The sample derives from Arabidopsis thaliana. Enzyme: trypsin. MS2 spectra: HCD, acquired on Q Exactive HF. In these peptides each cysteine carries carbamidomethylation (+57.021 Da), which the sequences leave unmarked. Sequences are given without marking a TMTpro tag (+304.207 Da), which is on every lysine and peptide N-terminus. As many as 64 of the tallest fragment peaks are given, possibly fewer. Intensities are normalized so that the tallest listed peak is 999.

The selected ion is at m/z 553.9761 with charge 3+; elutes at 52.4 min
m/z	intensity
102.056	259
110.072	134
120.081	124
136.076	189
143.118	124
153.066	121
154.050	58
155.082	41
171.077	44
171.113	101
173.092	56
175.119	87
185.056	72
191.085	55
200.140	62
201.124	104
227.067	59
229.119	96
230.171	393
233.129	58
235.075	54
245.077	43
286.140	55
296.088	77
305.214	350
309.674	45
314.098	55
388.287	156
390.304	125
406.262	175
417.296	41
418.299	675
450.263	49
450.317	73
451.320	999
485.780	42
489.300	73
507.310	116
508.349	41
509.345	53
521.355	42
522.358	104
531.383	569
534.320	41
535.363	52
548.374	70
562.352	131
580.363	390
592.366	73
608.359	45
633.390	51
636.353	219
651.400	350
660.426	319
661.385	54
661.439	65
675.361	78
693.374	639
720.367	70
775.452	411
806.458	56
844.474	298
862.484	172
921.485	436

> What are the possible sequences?
LLEDSM[Oxidation]AEK
Chance of being right: 99%

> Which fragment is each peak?
immonium E	102.06
int. ED-H2O	227.07
int. SM[Oxidation]	235.08
int. ED	245.08
tag ion	305.21
a1	390.30
b1	418.30
y1	451.32
b2	531.38
y2-H2O	562.35
y2	580.36
y3-H2O	633.39
y3	651.40
b3	660.43
b4	775.45
b5-H2O	844.47
b5	862.48

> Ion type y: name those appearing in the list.
y1, y2 and y3.